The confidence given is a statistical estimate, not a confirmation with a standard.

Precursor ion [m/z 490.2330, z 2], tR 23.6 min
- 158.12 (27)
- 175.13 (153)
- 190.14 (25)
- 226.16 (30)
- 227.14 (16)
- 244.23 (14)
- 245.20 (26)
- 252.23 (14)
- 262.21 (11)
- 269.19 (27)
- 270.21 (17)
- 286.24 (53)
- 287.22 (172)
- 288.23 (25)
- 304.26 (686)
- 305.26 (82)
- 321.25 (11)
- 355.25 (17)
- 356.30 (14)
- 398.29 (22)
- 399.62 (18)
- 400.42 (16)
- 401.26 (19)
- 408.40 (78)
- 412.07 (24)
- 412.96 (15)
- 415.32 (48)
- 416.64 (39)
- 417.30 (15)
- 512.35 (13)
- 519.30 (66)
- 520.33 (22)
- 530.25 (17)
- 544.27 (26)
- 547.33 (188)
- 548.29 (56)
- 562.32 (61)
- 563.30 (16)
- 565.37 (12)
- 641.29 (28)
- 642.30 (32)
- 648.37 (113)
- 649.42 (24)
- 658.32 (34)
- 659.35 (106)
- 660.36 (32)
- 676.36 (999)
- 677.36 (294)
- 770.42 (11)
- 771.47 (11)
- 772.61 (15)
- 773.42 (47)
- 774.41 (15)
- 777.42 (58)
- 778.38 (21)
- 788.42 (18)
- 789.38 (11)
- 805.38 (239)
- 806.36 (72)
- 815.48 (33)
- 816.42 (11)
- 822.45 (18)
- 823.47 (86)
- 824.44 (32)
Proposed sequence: FRNEEER
Confidence: 0.99
Mods: none
Formula: C40H62N14O15
Source protein: Fructose-1,6-bisphosphatase (B9G79_09485, A0A1Z3N8K7)
Protein positions: 236-242
Residues whose order the peaks leave open: F1-R2
Matched peaks:
- 158.12 (27) [y1-17]
- 175.13 (153) [y1]
- 190.14 (25) [?]
- 226.16 (30) [?]
- 227.14 (16) [?]
- 244.23 (14) [?]
- 245.20 (26) [?]
- 252.23 (14) [?]
- 262.21 (11) [?]
- 269.19 (27) [?]
- 270.21 (17) [?]
- 286.24 (53) [?]
- 287.22 (172) [b2-17 or y2-17]
- 288.23 (25) [?]
- 304.26 (686) [y2 or b2]
- 305.26 (82) [?]
- 321.25 (11) [?]
- 355.25 (17) [?]
- 356.30 (14) [?]
- 398.29 (22) [?]
- 399.62 (18) [?]
- 400.42 (16) [?]
- 401.26 (19) [?]
- 408.40 (78) [?]
- 412.07 (24) [?]
- 412.96 (15) [?]
- 415.32 (48) [y3-18]
- 416.64 (39) [?]
- 417.30 (15) [?]
- 512.35 (13) [?]
- 519.30 (66) [a4]
- 520.33 (22) [?]
- 530.25 (17) [?]
- 544.27 (26) [y4-18]
- 547.33 (188) [b4]
- 548.29 (56) [b4 M+1]
- 562.32 (61) [y4]
- 563.30 (16) [y4 M+1]
- 565.37 (12) [?]
- 641.29 (28) [?]
- 642.30 (32) [?]
- 648.37 (113) [a5]
- 649.42 (24) [?]
- 658.32 (34) [?]
- 659.35 (106) [b5-17 or y5-17]
- 660.36 (32) [?]
- 676.36 (999) [y5]
- 677.36 (294) [y5 M+1]
- 770.42 (11) [?]
- 771.47 (11) [?]
- 772.61 (15) [?]
- 773.42 (47) [?]
- 774.41 (15) [?]
- 777.42 (58) [a6]
- 778.38 (21) [?]
- 788.42 (18) [?]
- 789.38 (11) [?]
- 805.38 (239) [b6]
- 806.36 (72) [b6 M+1]
- 815.48 (33) [y6-17]
- 816.42 (11) [y6-17 M+1]
- 822.45 (18) [?]
- 823.47 (86) [?]
- 824.44 (32) [?]

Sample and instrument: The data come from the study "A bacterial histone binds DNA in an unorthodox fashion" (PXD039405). Sample details: organism: Bdellovibrio bacteriovorus; material: cells; extract: sucrose gradient top fraction (soluble cytosolic proteins); method: LTQ Orbitrap Velos, CID, 120 min stepped gradient. Peptides were produced with trypsin as the protease. Fragmentation type: CID. MS2 resolution: low (0.5 m/z tolerance).